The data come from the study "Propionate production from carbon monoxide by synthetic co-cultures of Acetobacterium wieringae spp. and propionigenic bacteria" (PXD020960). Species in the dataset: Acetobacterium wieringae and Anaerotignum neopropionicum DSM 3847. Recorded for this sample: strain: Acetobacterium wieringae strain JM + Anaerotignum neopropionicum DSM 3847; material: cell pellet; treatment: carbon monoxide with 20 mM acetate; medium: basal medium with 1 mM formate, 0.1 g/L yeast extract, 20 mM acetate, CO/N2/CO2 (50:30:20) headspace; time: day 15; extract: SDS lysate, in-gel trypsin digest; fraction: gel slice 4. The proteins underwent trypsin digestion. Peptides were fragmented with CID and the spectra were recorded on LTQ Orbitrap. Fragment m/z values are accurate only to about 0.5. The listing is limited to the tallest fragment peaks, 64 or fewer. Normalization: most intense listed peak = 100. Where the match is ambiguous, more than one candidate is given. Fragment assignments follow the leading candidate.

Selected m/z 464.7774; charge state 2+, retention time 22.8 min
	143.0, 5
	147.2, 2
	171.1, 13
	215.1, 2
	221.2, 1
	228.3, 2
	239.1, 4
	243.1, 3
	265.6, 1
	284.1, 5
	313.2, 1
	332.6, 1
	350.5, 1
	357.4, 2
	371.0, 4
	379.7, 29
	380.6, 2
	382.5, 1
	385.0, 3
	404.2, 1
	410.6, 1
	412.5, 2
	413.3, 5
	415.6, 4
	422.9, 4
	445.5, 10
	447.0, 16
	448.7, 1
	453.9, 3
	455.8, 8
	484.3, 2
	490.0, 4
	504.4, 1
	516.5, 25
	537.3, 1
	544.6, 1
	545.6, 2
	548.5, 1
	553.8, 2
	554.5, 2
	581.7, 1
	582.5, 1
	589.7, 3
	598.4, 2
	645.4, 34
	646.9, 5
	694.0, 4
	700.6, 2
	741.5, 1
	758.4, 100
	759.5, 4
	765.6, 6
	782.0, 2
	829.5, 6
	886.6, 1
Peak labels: 516.5 y5, 645.4 y6, 758.4 y7, 379.7 y7++, 829.5 y8, 171.1 b2, 284.1 b3, 413.3 b4, 484.3 b5, 455.8 p-H2O++, 759.5 y7 13C
Peptide call: VALEANLAK (secure)
Modifications: none; Elemental formula: C41H73N11O13; Matched intensity: 66%; Bond coverage: 5 of 8; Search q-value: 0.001; Protein: ATP synthase subunit delta (atpH_2, A0A1F2PHD7); Organism: Acetobacterium wieringae; Stretches of unproven order: N6-K9